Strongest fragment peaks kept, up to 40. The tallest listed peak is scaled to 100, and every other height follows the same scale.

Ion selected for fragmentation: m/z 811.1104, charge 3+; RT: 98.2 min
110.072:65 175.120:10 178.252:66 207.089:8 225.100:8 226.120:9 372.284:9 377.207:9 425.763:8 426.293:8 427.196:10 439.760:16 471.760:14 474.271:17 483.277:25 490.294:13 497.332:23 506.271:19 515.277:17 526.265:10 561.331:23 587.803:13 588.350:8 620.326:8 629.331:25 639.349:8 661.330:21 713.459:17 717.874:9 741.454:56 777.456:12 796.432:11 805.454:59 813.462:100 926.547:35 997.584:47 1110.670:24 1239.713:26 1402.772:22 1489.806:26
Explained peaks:
- immonium H, 110.07
- y1, 175.12
- internal HS-18, 207.09
- internal HS, 225.10
- internal PQ, 226.12
- b1, 377.21
- b2-64, 426.29
- internal PQSN, 427.20
- b6^2+, 471.76
- b2, 490.29
- b3-64, 497.33
- b7-18^2+, 506.27
- b7^2+, 515.28
- internal PQSNV, 526.27
- b3, 561.33
- b8-18^2+, 587.80
- y5, 588.35
- internal PQSNVI, 639.35
- b9^2+, 661.33
- b10^2+, 717.87
- b5-64, 741.45
- a5, 777.46
- y7-17, 796.43
- b5, 805.45
- y7, 813.46
- y8, 926.55
- y9, 997.58
- y10, 1110.67
- y11, 1239.71
- y12, 1402.77
- y13, 1489.81
Peptide: (+229.16)-M(+15.99)IAPFHSYELALPQSNVIR
Assignment confidence: 99%
Other contenders: none
Modified residues: a TMT 6/10/11-plex tag on the N-terminus and oxidation on M1
Formula: C108[13C]4H176N27[15N]O30S
Explained intensity: 79%
Bonds covered: 13 of 18
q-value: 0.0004
Precursor neutral mass: 2430.309 Da
Order not shown by the fragments: P4-F5, P13-Q14, S15-I18

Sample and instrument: The sample was taken from Desulfitobacterium hafniense DCB-2. Sample details: strain: DCB-2; material: cells; extract: OFF-Gel peptide fraction; fraction: 09. Digest: trypsin. Fragment spectra were generated by HCD and measured on Orbitrap Fusion Lumos.